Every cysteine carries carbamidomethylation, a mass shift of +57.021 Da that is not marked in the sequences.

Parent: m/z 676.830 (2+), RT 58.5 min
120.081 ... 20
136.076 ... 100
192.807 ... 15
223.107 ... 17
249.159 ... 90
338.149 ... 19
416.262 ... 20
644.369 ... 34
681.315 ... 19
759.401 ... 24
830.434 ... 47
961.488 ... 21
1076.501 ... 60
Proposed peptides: {"YIDMADVEAVAR": "99%"}
Chemical formula: C58H93N15O20S
Monoisotopic mass: 1351.6442 Da
Matched intensity: 81%
Protein: Eisosome protein 1 (KXV57_008068, A0A9P8NQ86)
Protein's organism: Aspergillus fumigatus
Observed mass: 1351.645 Da
Residues the ladder does not order: Y1-I2, V7-E8, A9-R12
Peak identities: 416.262 = y4, 644.369 = y6, 759.401 = y7, 830.434 = y8, 961.488 = y9, 1076.501 = y10, 249.159 = a2, 136.076 = Y immonium

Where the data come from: Taxon: Aspergillus fumigatus CEA10. Sample conditions: strain: CEA10; extract: SDS buffer extract. Proteins were cut into peptides with trypsin. Instrument = Q Exactive HF.